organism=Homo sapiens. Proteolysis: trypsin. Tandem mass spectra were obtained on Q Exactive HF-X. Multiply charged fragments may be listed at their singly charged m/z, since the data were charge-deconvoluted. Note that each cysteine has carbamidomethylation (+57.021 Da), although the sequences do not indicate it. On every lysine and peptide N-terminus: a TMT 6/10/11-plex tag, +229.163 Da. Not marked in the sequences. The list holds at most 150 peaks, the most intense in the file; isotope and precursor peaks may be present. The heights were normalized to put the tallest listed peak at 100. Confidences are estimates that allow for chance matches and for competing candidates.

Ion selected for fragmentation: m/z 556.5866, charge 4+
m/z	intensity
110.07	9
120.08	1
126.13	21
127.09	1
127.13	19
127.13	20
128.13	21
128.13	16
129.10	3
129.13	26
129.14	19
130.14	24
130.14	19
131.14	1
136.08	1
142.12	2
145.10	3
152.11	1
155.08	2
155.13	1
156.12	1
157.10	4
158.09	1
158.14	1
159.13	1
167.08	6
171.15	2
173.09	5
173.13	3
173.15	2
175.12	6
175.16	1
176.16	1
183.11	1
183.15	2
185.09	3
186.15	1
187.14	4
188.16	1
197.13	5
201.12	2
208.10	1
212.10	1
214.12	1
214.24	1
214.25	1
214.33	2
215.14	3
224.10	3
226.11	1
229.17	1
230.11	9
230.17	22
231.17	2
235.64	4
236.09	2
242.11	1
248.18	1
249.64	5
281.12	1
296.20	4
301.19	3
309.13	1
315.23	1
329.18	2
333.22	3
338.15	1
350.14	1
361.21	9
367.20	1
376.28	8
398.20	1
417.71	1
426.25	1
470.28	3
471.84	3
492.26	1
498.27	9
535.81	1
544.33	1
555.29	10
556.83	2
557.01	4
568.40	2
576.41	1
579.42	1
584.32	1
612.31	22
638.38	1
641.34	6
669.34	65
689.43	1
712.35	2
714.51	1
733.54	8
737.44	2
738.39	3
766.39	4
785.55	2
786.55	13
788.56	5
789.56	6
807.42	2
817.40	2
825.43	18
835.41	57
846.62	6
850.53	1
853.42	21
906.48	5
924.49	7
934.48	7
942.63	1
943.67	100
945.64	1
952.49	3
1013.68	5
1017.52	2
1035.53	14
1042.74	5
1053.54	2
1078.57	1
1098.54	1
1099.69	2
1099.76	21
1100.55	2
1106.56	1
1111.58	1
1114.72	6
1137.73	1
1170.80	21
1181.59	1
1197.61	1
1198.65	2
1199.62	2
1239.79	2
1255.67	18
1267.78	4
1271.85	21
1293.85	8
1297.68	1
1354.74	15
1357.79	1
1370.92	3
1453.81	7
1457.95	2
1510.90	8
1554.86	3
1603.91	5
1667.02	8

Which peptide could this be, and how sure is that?
MHGGGPSVTAGVPLKK, 99%

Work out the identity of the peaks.
110.07 [immonium H], 126.13 [reporter], 127.09 [GP-CO internal], 127.13 [reporter], 127.13 [reporter], 128.13 [reporter], 128.13 [reporter], 129.10 [GV-CO internal], 129.13 [reporter], 129.14 [reporter], 130.14 [reporter], 130.14 [reporter], 131.14 [reporter], 145.10 [TA-CO internal], 155.08 [GP internal], 157.10 [GV internal], 167.08 [PS-H2O internal], 173.09 [TA internal], 173.13 [VT-CO internal], 183.11 [VT-H2O internal], 185.09 [PS internal], 197.13 [VP internal], 201.12 [VT internal], 212.10 [GGP internal], 224.10 [GPS-H2O internal], 230.11 [TAG internal], 230.17 [tag ion], 231.17 [tag ion M+1], 242.11 [GPS internal], 249.64 [b2++], 309.13 [HGGG internal], 315.23 [y4+++], 329.18 [VTAG internal], 333.22 [a1], 361.21 [b1], 376.28 [y1], 470.28 [a2], 498.27 [b2], 568.40 [PLK internal], 584.32 [a4], 612.31 [b4], 641.34 [a5], 669.34 [b5], 733.54 [y2], 738.39 [a6], 766.39 [b6], 825.43 [a7], 835.41 [b7-H2O], 846.62 [y3], 853.42 [b7], 924.49 [a8], 934.48 [b8-H2O], 943.67 [y4], 952.49 [b8], 1035.53 [b9-H2O], 1042.74 [y5], 1053.54 [b9], 1099.76 [y6], 1106.56 [b10-H2O], 1170.80 [y7], 1181.59 [b11], 1271.85 [y8], 1370.92 [y9], 1457.95 [y10]

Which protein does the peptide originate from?
Monofunctional C1-tetrahydrofolate synthase, mitochondrial (MTHFD1L, Q6UB35), residues 749 to 764.

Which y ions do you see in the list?
y1, y2, y3, y4, y5, y6, y7, y8, y9 and y10.

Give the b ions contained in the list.
b1, b2, b4, b5, b6, b7, b8, b9 and b11.

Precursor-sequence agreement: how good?
Theory gives m/z 556.5867; the error is then -0.2 ppm.